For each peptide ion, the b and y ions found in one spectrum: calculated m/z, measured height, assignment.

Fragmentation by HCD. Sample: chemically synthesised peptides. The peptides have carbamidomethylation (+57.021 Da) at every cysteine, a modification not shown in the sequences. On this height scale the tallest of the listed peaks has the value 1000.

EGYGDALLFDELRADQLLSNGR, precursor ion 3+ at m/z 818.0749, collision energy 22
(175.119,4) y1;(187.071,52) b2;(232.140,8) y2;(346.183,13) y3;(350.135,46) b3;(394.225,4) y7++;(407.156,36) b4;(433.215,64) y4;(451.738,4) y8++;(487.257,3) y9++;
(522.183,45) b5;(546.299,73) y5;(565.307,68) y10++;(593.220,42) b6;(621.849,64) y11++;(659.383,36) y6;(686.371,85) y12++;(706.304,62) b7;(740.359,10) b13++;(743.884,270) y13++;
(775.878,4) b14++;(787.442,48) y7;(817.418,917) y14++;(819.388,47) b8;(833.391,11) b15++;(873.960,1000) y15++;(897.421,11) b16++;(902.469,16) y8;(930.502,485) y16++;(953.963,12) b17++;
(966.021,327) y17++;(973.506,21) y9;(1010.505,4) b18++;(1023.534,154) y18++;(1052.045,349) y19++;(1081.484,3) b10;(1133.577,61) y20++;(1139.553,3) b21++;(1162.088,16) y21++;(1323.610,3) b12

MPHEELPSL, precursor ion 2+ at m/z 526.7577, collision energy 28
(110.071,27) imm. H;(132.102,309) y1;(219.134,187) y2;(229.101,21) b2;(312.626,8) b5++;(316.187,649) y3;(366.159,43) b3;(369.168,34) b6++;(417.694,169) b7++;(429.271,20) y4;
(461.210,58) b8++;(624.245,184) b5;(737.329,1000) b6;(921.413,259) b8

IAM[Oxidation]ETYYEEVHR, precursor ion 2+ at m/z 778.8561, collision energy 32
(175.119,382) y1;(185.128,286) b2;(312.178,317) y2;(332.164,218) b3;(411.246,263) y3;(416.701,18) y6++;(461.206,52) b4;(540.289,305) y4;(548.757,48) y8++;(562.254,45) b5;
(613.278,35) y9++;(669.331,475) y5;(686.796,109) y10++;(722.314,101) y11++;(725.317,27) b6;(832.395,960) y6;(995.458,1000) y7;(1096.506,794) y8;(1225.548,661) y9;(1372.584,74) y10;
(1443.621,29) y11

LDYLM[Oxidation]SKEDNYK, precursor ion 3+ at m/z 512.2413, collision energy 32
(147.113,304) y1;(229.118,464) b2;(310.176,185) y2;(392.182,285) b3;(398.695,28) y6++;(424.219,231) y3;(442.211,62) y7++;(505.266,6) b4;(515.729,568) y8++;(539.246,162) y4;
(572.271,745) y9++;(652.301,6) b5;(653.803,873) y10++;(668.289,245) y5;(694.806,6) b11++;(711.316,1000) y11++;(796.384,131) y6;(883.416,506) y7;(1030.451,267) y8;(1143.535,64) y9;
(1225.541,5) b10

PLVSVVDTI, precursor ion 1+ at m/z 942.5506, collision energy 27
(211.144,668) b2;(233.150,30) y2;(310.213,865) b3;(348.177,63) y3;(397.245,724) b4;(447.245,70) y4;(496.313,1000) b5;(546.313,59) y5;(595.381,668) b6;(633.345,100) y6;
(710.408,792) b7;(732.414,28) y7;(811.456,356) b8

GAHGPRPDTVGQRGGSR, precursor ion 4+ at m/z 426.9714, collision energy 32
(129.066,16) b2;(175.119,21) y1;(266.125,63) b3;(288.654,14) b6++;(323.146,20) b4;(359.191,41) y7++;(376.194,54) y4;(377.195,16) y11+++;(394.694,19) b8++;(408.725,32) y8++;
(445.217,17) b9++;(459.249,198) y9++;(461.580,216) y13+++;(480.587,1000) y14+++;(516.763,20) y10++;(523.262,40) b11++;(526.273,291) y15+++;(565.289,123) y11++

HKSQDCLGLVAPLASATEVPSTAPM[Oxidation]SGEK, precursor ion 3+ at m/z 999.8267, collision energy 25
(333.177,9) y3;(510.737,55) y10++;(520.253,28) b9++;(560.271,20) y11++;(569.787,21) b10++;(596.279,12) b5;(605.306,84) b11++;(653.832,34) b12++;(664.297,153) y6;(710.374,73) b13++;
(735.334,48) y7;(745.893,151) b14++;(789.409,77) b15++;(824.927,83) b16++;(836.382,25) y8;(869.393,27) b7;(875.451,98) b17++;(894.938,62) y18++;(923.414,41) y9;(930.456,28) y19++;
(939.973,259) b18++;(989.507,326) b19++;(1020.467,1000) y10;(1038.033,17) b20++;(1039.499,36) b9;(1119.535,144) y11;(1138.567,161) b10;(1167.592,25) b23++;(1209.604,246) b11;(1248.578,66) y12;
(1349.625,126) y13;(1419.741,20) b13;(1420.662,30) y14;(1490.778,28) b14;(1507.694,48) y15;(1578.732,29) y16;(1648.848,11) b16;(1691.816,10) y17;(1788.868,34) y18;(1878.938,9) b18;
(1978.006,13) b19

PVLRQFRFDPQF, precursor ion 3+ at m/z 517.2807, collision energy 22
(166.086,252) y1;(197.128,9) b2;(233.660,2) b4++;(294.145,4) y2;(297.690,2) b5++;(391.198,40) y3;(449.275,5) b7++;(522.809,5) b8++;(580.322,427) b9++;(620.815,2) y9++;
(628.849,127) b10++;(677.357,30) y10++;(692.878,1000) b11++;(726.891,15) y11++

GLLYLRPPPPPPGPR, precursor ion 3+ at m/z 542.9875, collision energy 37
(171.113,297) b2;(175.119,214) y1;(272.172,91) y2;(284.197,154) b3;(310.679,88) y6++;(359.206,101) y7++;(407.253,208) b7++;(426.246,402) y4;(455.779,363) b8++;(504.305,122) b9++;
(523.299,704) y5;(534.309,117) y10++;(590.851,363) y11++;(620.352,676) y6;(672.383,1000) y12++;(716.445,166) b6;(717.404,289) y7;(728.925,712) y13++;(813.498,84) b7;(814.457,206) y8;
(911.510,801) y9

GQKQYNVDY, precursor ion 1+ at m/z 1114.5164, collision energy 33
(186.087,184) b2;(314.182,253) b3;(442.241,1000) b4;(605.304,478) b5;(719.347,243) b6;(818.416,391) b7;(929.436,188) y7;(933.442,169) b8

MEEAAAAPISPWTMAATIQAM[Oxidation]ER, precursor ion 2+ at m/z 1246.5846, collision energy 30
(175.119,138) y1;(261.090,443) b2;(390.133,341) b3;(461.170,519) b4;(532.207,579) b5;(603.244,1000) b6;(650.293,360) y5;(674.281,737) b7;(761.363,127) y13++;(763.377,138) y6;
(864.424,194) y7;(884.418,132) b9;(909.948,333) y16++;(935.461,328) y8;(1006.499,440) y9;(1238.587,321) y11;(1608.751,342) y14;(1818.888,774) y16

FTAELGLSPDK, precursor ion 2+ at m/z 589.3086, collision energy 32
(147.113,86) y1;(249.123,459) b2;(262.140,86) y2;(320.160,50) b3;(359.193,826) y3;(365.211,15) y7++;(429.732,4) y8++;(446.225,550) y4;(449.203,156) b4;(465.251,6) y9++;
(515.774,11) y10++;(559.309,95) y5;(562.287,20) b5;(616.330,835) y6;(619.309,15) b6;(729.414,571) y7;(732.393,6) b7;(819.425,4) b8;(858.457,346) y8;(929.494,1000) y9;
(1030.542,263) y10

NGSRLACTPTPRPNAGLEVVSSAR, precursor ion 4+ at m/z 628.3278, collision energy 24
(175.119,50) y1;(246.156,43) y2;(260.148,100) y5++;(309.682,91) y6++;(333.188,176) y3;(374.203,38) y7++;(380.182,36) b7++;(420.220,857) y4;(430.706,94) b8++;(470.242,20) b13+++;
(508.256,19) b14+++;(519.289,1000) y5;(529.756,48) b10++;(531.935,32) b15+++;(550.943,139) b16+++;(578.282,55) b11++;(588.637,38) b17+++;(599.326,49) b6;(618.357,469) y6;(631.651,152) b18+++;
(664.674,40) b19+++;(726.708,27) b21+++;(726.900,126) y14++;(747.400,242) y7;(759.357,59) b7;(761.881,41) b14++;(780.413,34) y22+++;(797.399,78) b15++;(799.420,53) y23+++;(825.910,941) b16++;
(860.404,97) b8;(876.474,23) y17++;(882.452,469) b17++;(946.973,906) b18++;(996.508,269) b19++